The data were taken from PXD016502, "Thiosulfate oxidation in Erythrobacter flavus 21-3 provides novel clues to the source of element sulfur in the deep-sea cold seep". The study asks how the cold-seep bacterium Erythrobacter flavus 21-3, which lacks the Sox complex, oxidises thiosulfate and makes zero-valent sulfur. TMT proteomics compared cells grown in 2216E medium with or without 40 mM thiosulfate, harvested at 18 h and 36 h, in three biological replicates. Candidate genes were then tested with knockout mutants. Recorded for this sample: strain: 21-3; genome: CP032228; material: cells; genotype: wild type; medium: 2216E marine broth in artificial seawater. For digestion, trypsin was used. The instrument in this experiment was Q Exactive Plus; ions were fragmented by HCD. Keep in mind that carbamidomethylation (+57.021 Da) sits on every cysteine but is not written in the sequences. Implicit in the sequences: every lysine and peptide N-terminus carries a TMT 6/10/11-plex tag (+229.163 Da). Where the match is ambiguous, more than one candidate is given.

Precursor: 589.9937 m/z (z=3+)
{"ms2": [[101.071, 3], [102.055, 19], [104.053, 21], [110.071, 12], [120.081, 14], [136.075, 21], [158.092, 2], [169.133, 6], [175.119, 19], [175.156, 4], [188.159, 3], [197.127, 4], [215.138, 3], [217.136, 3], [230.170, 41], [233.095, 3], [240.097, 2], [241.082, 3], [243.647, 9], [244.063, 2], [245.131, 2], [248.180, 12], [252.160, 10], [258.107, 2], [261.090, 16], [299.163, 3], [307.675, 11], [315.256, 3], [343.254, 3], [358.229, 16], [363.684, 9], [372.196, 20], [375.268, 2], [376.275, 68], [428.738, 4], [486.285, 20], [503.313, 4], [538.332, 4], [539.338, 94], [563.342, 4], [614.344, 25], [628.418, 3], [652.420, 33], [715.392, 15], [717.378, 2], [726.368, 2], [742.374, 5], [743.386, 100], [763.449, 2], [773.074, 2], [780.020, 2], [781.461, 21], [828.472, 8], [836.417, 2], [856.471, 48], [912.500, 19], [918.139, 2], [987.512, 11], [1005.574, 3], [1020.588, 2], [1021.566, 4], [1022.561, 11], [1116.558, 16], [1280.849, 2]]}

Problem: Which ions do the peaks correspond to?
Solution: 101.071 -> Q immonium, 102.055 -> E immonium, 104.053 -> M immonium, 136.075 -> Y immonium, 217.136 -> internal IM-CO, 230.170 -> whole tag, 233.095 -> internal ME-CO, 240.097 -> internal QE-H2O, 245.131 -> internal IM, 258.107 -> internal QE, 261.090 -> internal ME, 358.229 -> b1, 376.275 -> y1, 486.285 -> b2, 539.338 -> y2, 614.344 -> b3, 652.420 -> y3, 715.392 -> a4, 726.368 -> b4-NH3, 743.386 -> b4, 763.449 -> y4-H2O, 781.461 -> y4, 828.472 -> a5, 856.471 -> b5, 912.500 -> y5, 987.512 -> b6, 1116.558 -> b7

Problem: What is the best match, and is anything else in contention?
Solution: QQQEIMELYK
Certainty: 99%
Other possibilities: none

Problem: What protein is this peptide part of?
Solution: Membrane protein insertase YidC (yidC, A0A5P6N795), residues 418 to 427.

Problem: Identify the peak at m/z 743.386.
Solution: At m/z 743.386 the ion is b4, which denotes the first 4 residues (QQQE), charge 1+.

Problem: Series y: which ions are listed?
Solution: y1, y2, y3, y4 and y5.

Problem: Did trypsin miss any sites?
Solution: Missed sites: 0.